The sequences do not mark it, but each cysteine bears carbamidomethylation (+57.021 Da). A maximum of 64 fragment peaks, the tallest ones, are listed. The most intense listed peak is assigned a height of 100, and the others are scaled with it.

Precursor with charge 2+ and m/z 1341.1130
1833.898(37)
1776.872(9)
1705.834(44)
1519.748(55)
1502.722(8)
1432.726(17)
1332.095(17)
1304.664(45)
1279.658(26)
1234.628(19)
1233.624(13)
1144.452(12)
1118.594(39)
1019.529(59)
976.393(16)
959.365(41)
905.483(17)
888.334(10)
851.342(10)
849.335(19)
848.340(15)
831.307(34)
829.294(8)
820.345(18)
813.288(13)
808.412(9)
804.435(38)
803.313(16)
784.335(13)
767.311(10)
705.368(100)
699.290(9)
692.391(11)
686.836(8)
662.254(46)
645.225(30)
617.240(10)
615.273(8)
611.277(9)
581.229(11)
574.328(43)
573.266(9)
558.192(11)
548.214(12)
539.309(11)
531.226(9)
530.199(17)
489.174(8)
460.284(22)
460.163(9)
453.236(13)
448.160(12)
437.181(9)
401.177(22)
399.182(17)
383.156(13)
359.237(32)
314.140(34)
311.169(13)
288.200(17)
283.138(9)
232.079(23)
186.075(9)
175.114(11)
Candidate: NAQSM(ox)NWGAWSQADVNTVMNTALR, high
Mods: oxidation on M5
Molecular formula: C112H173N35O38S2
Share of listed intensity explained: 72%
Taxon: Pseudomonas phage
Measured neutral mass: 2680.211 Da
What each peak is:
  288.200 y2
  314.140 b3
  359.237 y3
  401.177 b4
  448.160 internal M(ox)NW
  460.284 y4
  530.199 b5-H2O
  548.214 b5
  574.328 y5
  645.225 b6-NH3
  662.254 b6
  705.368 y6
  784.335 b7-CH4SO
  804.435 y7
  831.307 b7-NH3
  848.340 b7
  888.334 b8-NH3
  905.483 y8
  959.365 b9-NH3
  976.393 b9
  1019.529 y9
  1118.594 y10
  1144.452 b10-H2O
  1233.624 y11
  1234.628 y11 13C
  1304.664 y12
  1332.095 parent-H2O++
  1432.726 y13
  1502.722 y14-NH3
  1519.748 y14
  1705.834 y15
  1776.872 y16
  1833.898 y17

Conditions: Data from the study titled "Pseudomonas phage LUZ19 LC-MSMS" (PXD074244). Sample origin: Pseudomonas phage LUZ19. Proteomic characterisation of purified virions of the lytic Pseudomonas aeruginosa phage LUZ19, done alongside cryo-electron microscopy of the virion structure and cryo-electron tomography of its attachment to host cells. A single sample was analysed to identify the virion proteins. Protease used: trypsin. Instrument: impact II.